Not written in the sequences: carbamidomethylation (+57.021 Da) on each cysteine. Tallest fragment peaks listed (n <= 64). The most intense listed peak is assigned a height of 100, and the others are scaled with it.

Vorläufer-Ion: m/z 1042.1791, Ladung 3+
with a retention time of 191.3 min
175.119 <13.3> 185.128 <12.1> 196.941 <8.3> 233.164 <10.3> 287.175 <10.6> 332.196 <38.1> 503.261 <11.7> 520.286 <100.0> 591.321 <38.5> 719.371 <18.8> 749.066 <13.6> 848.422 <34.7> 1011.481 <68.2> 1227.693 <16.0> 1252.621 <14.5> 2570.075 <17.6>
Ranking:
  IAFLFTGQGSQYTNMGRQLYEQAPTFR (prob. 0.90)
Matched intensity: 82%
Bonds covered: 9 of 26
Observed mass: 3123.515 Da
Residues whose order the peaks leave open: I1-A2, L4-R17, Q18-L19, P24-F26
Matched peaks: 175.12 -> y1; 185.13 -> b2; 332.20 -> b3; 503.26 -> y4-NH3; 520.29 -> y4; 591.32 -> y5; 719.37 -> y6; 848.42 -> y7; 1011.48 -> y8; 1252.62 -> y10

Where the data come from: Protein cleavage by trypsin. The peptides were measured on Q Exactive HF.